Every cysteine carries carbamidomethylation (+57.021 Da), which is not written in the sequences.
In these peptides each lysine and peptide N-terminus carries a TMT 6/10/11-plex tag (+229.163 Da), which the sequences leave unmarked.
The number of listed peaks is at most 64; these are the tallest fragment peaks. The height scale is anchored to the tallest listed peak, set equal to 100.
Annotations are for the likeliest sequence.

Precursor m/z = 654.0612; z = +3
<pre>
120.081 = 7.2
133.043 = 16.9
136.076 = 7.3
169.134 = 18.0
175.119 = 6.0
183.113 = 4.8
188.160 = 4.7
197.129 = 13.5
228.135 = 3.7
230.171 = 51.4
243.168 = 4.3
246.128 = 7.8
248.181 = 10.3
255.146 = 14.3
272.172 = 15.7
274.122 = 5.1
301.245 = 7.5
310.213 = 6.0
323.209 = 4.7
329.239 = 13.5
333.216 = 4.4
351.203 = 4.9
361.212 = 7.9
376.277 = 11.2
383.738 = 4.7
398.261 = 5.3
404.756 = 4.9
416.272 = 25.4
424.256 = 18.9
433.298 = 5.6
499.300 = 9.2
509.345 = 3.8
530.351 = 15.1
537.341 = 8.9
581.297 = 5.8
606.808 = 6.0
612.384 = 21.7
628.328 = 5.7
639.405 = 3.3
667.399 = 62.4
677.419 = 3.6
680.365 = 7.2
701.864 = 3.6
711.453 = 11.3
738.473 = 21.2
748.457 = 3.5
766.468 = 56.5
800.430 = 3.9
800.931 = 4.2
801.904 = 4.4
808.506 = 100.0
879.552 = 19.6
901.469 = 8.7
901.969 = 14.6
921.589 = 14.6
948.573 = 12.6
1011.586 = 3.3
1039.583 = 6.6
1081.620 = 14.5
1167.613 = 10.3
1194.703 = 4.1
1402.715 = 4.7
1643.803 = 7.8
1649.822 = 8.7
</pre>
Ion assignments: 808.506 (y7) | 667.399 (b5) | 766.468 (b6) | 230.171 (intact tag) | 416.272 (b2) | 612.384 (y5) | 738.473 (a6) | 879.552 (b7) | 424.256 (int. PVLN) | 169.134 (int. PV-CO) | 133.043 (imm(C(cam))) | 272.172 (y2) | 921.589 (y8) | 1081.620 (y9) | 255.146 (y2-NH3) | 329.239 (b1) | 197.129 (int. PV) | 711.453 (y6) | 499.300 (y4) | 537.341 (int. PVLNI) | 246.128 (int. LC-CO) | 301.245 (a1) | 1039.583 (b8) | 310.213 (int. LPV) | 175.119 (y1) | 398.261 (b2-H2O) | 274.122 (int. LC) | 351.203 (int. PPGV) | 404.756 (y7(2+)) | 1194.703 (y10) | 228.135 (int. LN) | 748.457 (b6-H2O) | 639.405 (a5) | 1011.586 (a8)
Possible identities:
1) VSPPGVLCLPVLNIPR (almost certain)
Modified residues: only the fixed ones
Calculated monoisotopic mass: 1959.1542 Da
Precursor mass error: +3.8 ppm
Bond coverage: 12 of 15
From protein: Protein prune homolog 2 (Prune2, Q52KR3)
Position in protein: 48-63
Organism: Mus musculus
Measured neutral mass: 1959.162 Da

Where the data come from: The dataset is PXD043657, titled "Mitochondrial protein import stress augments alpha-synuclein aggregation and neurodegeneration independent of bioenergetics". Sample organism: Mus musculus. Protein digestion was performed with trypsin. MS used: Orbitrap Fusion Lumos.